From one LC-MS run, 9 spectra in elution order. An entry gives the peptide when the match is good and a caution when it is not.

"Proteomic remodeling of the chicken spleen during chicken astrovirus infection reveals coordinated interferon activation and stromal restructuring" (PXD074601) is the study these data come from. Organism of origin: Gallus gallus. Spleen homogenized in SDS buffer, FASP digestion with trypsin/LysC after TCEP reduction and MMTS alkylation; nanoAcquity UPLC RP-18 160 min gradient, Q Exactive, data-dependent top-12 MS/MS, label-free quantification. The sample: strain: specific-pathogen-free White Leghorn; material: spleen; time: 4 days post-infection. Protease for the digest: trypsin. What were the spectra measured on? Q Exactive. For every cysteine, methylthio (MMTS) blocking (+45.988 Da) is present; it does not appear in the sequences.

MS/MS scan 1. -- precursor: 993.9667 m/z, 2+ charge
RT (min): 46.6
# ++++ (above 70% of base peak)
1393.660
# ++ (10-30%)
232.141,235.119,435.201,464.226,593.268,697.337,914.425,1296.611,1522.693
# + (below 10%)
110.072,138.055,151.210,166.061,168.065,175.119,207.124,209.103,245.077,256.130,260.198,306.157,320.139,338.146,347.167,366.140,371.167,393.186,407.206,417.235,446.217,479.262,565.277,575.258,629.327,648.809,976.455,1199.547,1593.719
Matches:
1) SAPHAEPPPSGAEEPDLER at M+1 (prob. 0.99)
Theoretical neutral mass: 1984.9126 Da
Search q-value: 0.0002
Precursor neutral mass: 1985.919 Da (M+1 peak)
Stretches of unproven order: S1-A2, P9-E14, P15-E18
Peak labels: imm(H) (110.072), y1 (175.119), internal PH-CO (207.124), internal HA (209.103), internal PH (235.119), b3 (256.130), internal APH (306.157), internal HAE (338.146), b4 (393.186), internal PHAE (435.201), b5-H2O (446.217), b5 (464.226), a6 (565.277), b6-H2O (575.258), b6 (593.268), y5 (629.327), y12 2+ (648.809), y13 2+ (697.337), y17 2+ (914.425), y11 (1199.547), y12 (1296.611), y13 (1393.660), y14 (1522.693), y15 (1593.719)

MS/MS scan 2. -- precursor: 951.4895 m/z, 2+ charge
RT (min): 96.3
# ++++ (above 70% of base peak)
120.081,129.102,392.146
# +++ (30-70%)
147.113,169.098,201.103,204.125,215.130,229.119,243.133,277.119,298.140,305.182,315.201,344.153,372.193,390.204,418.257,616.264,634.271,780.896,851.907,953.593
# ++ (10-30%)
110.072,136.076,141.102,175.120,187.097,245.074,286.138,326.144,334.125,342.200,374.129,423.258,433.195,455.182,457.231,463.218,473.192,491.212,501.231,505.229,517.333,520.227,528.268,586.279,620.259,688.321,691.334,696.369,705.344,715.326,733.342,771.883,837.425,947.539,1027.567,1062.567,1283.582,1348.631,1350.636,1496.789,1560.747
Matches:
1) IDLPAENSN(+0.98)SETIVITGK (prob. 0.80)
2) another sequence or form (prob. 0.20)
Precursor neutral mass: 1900.964 Da
Peak labels: y1-H2O (129.102), y1 (147.113), b2 (229.119), y3 (305.182), b3 (342.200), y5 (517.333), y13-NH3 2+ (688.321), y15-H2O 2+ (771.883), y15 2+ (780.896), y16 2+ (837.425), y9 (947.539), y10 (1062.567), y15 (1560.747)

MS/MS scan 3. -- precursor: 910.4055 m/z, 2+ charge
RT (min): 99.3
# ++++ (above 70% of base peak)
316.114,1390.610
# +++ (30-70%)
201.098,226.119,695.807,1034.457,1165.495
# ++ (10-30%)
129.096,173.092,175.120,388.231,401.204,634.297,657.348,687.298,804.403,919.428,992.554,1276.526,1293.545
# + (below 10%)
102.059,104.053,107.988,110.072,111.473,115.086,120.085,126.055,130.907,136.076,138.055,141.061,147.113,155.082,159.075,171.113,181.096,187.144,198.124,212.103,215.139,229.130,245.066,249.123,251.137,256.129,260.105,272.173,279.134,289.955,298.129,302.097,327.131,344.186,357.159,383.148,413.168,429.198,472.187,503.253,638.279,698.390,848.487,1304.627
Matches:
1) AEDLPQMDDAVMDNVR at M+1 (prob. 0.99)
Theoretical neutral mass: 1817.7924 Da
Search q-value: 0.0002
Precursor neutral mass: 1818.796 Da (M+1 peak)
Stretches of unproven order: A1-D3, A10-V11, N14-V15
Peak labels: imm(M) (104.053), internal AV (171.113), a2 (173.092), y1 (175.120), internal PQ-CO (198.124), internal PQ (226.119), internal QM (260.105), internal DDA (302.097), b3 (316.114), internal PQM (357.159), y3 (388.231), a4 (401.204), b4 (429.198), internal PQMD (472.187), y4 (503.253), y5 (634.297), y11-H2O 2+ (638.279), y12-NH3 2+ (687.298), y12 2+ (695.807), y7 (804.403), y8 (919.428), y9 (1034.457), y10 (1165.495), y11-NH3 (1276.526), y11 (1293.545), y12 (1390.610)

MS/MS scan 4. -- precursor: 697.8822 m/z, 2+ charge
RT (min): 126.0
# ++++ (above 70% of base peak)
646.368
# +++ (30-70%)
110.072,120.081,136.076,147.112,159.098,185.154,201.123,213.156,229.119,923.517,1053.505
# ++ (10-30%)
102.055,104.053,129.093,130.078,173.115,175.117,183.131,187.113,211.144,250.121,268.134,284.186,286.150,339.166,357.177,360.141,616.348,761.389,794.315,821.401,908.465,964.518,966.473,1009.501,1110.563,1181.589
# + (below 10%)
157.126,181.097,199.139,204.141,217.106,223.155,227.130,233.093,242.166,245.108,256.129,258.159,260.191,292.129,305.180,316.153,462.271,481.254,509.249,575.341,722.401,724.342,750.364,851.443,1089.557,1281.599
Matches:
1) VLATTFDPFLGGR at M+1 (prob. 0.99)
Theoretical neutral mass: 1392.7402 Da
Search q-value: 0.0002
Precursor neutral mass: 1393.750 Da (M+1 peak)
Stretches of unproven order: V1-L2, P8-G12
Peak labels: imm(F) (120.081), y1 (175.117), b2 (213.156), y6 (646.368), y7 (761.389), y8 (908.465), y9 (1009.501), y10 (1110.563), y11 (1181.589)

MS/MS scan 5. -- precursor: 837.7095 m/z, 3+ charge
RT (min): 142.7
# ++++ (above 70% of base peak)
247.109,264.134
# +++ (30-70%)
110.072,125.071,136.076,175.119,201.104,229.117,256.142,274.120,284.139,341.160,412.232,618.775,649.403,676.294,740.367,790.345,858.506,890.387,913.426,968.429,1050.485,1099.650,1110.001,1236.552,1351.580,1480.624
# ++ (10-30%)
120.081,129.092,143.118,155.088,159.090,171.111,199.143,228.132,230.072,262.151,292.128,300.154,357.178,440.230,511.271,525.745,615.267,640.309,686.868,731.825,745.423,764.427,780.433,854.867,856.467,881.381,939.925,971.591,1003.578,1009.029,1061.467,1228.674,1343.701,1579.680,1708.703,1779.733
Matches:
1) QYPWGVAEVEN(+0.98)GEHCDFTILR at M+1 (prob. 0.90)
Theoretical neutral mass: 2509.1042 Da
Precursor neutral mass: 2510.107 Da (M+1 peak)
Stretches of unproven order: Q1-Y2, G12-E13, F17-L20
Peak labels: imm(H) (110.072), imm(F) (120.081), imm(Y) (136.076), internal VA-CO (143.118), imm(W) (159.090), internal VA (171.111), y1 (175.119), internal EV (229.117), internal PW-CO (256.142), a2 (264.134), b2-H2O (274.120), internal PW (284.139), b2 (292.128), internal VAE (300.154), internal PWG (341.160), internal GVAE (357.178), internal PWGV (440.230), y8 2+ (525.745), y10 2+ (618.775), internal PWGVAE (640.309), y5 (649.403), y11 2+ (676.294), y6 (764.427), y13 2+ (790.345), y14 2+ (854.867), y15-H2O 2+ (881.381), y15 2+ (890.387), y7 (913.426), y16 2+ (939.925), y17 2+ (968.429), y8 (1050.485), y18 2+ (1061.467), y19 2+ (1110.001), y10 (1236.552), y11 (1351.580), y12 (1480.624), y13 (1579.680), y14 (1708.703)

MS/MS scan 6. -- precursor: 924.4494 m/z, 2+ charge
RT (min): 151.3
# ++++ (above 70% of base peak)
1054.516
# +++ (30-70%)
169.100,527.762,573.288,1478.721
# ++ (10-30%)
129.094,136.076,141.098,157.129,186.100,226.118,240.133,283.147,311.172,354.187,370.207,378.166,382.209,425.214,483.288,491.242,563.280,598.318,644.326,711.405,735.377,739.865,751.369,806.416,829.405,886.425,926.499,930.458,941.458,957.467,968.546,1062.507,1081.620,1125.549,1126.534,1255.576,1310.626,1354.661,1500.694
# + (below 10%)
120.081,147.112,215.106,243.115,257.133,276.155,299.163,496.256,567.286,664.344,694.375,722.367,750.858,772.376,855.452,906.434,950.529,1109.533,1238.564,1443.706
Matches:
1) GAGGAAEEAFLTFYSEVK at M+1 (prob. 0.40)
2) another sequence or form (prob. 0.60)
Precursor neutral mass: 1846.884 Da (M+1 peak)
Peak labels: imm(F) (120.081), imm(Y) (136.076), y1 (147.112), y9 2+ (567.286), y6 (772.376), y17-H2O 2+ (886.425)

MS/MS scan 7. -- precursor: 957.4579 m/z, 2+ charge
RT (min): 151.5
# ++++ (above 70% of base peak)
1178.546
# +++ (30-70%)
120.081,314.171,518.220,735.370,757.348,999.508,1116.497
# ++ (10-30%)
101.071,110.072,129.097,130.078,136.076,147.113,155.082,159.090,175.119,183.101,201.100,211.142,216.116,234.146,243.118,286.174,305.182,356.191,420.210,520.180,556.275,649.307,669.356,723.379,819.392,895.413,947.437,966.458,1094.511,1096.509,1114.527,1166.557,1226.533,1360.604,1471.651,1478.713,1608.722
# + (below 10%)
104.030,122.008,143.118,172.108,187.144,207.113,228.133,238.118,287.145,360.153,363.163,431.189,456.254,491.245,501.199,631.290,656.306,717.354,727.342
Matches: no confident match
Precursor neutral mass: 1912.901 Da

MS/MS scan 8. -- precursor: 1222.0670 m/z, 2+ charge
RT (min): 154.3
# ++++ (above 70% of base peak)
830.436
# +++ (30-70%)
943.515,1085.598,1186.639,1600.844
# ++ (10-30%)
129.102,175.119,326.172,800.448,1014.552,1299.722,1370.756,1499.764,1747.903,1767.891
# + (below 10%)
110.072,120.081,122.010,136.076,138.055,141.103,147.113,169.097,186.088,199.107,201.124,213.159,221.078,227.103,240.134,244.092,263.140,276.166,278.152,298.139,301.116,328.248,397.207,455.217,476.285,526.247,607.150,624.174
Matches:
1) ASCSDNAFTEALTAALPQESLTR at M+1 (prob. 0.99)
Theoretical neutral mass: 2441.1203 Da
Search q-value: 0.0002
Precursor neutral mass: 2442.119 Da (M+1 peak)
Stretches of unproven order: A1-N6, T9-E10, P17-E19, S20-L21
Peak labels: imm(F) (120.081), y1 (175.119), internal NA (186.088), internal SL (201.124), y2 (276.166), internal DNA (301.116), y4 (476.285), b6-NH3 (607.150), b6 (624.174), y7 (830.436), y8 (943.515), y9 (1014.552), y10 (1085.598), y11 (1186.639), y12 (1299.722), y13 (1370.756), y15 (1600.844), y16 (1747.903)

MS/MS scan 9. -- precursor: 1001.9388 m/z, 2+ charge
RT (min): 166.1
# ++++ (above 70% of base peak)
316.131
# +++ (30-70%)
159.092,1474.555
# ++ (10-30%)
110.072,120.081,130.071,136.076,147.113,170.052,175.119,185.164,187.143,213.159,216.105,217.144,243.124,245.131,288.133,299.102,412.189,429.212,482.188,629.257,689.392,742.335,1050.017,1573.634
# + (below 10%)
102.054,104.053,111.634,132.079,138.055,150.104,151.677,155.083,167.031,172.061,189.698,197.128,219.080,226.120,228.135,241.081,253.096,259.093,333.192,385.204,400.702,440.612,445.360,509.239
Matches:
1) WELVDDQDQMLFCWK at M+1 (prob. 0.90)
Theoretical neutral mass: 2000.8471 Da
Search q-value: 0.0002
Precursor neutral mass: 2001.863 Da (M+1 peak)
Stretches of unproven order: W1-E2, D5-M10
Peak labels: imm(E) (102.054), imm(M) (104.053), imm(F) (120.081), y1 (147.113), imm(W) (159.092), internal LV-CO (185.164), internal LV (213.159), internal ML (245.131), a2 (288.133), b2 (316.131), y2 (333.192), b3 (429.212), y3 (482.188), y4 (629.257), y5 (742.335), y11 (1474.555), y12 (1573.634)